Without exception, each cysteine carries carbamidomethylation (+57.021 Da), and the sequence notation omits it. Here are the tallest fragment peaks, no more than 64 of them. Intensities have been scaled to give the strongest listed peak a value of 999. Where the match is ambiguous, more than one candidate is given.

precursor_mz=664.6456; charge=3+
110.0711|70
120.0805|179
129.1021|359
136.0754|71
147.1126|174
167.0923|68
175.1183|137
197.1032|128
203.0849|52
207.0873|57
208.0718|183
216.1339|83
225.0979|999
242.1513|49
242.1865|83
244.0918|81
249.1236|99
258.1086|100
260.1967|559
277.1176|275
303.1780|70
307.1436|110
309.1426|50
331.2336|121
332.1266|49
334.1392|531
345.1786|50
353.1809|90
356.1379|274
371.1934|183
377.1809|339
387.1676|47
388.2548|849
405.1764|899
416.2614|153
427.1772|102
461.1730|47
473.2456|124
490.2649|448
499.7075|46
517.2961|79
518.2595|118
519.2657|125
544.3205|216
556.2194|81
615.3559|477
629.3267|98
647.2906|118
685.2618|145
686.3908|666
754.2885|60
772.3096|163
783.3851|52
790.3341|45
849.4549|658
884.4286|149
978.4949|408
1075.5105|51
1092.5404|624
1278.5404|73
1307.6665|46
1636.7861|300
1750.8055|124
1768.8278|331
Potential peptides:
1) SHMAEESKNEYAAQLQR	99%
Molecular formula: C82H130N26O30S
Share of listed intensity explained: 48%
Bonds covered: 14 of 16
Measured neutral mass: 1990.915 Da
Identified fragments: 110.0711 (Imm-H), 136.0754 (Imm-Y), 175.1183 (y1), 197.1032 (a2), 203.0849 (internal MA), 207.0873 (b2-H2O), 216.1339 (internal SK), 225.0979 (b2), 242.1513 (internal QL), 244.0918 (internal NE), 303.1780 (y2), 332.1266 (internal MAE), 345.1786 (internal ESK), 356.1379 (b3), 416.2614 (y3), 427.1772 (b4), 544.3205 (y4), 556.2194 (b5), 615.3559 (y5), 685.2618 (b6), 686.3908 (y6), 754.2885 (b7-H2O), 783.3851 (y13(2+)), 849.4549 (y7), 884.4286 (y15(2+)), 978.4949 (y8), 1075.5105 (y9-NH3), 1092.5404 (y9), 1307.6665 (y11), 1636.7861 (y14), 1750.8055 (y15-NH3)

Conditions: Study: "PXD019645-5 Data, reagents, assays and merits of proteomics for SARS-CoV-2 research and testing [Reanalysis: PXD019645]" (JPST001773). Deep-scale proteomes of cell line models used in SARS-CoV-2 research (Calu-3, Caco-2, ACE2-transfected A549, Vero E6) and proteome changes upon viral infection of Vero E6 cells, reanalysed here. Proteins were proteolysed with trypsin. MS/MS acquired on Orbitrap Fusion Lumos.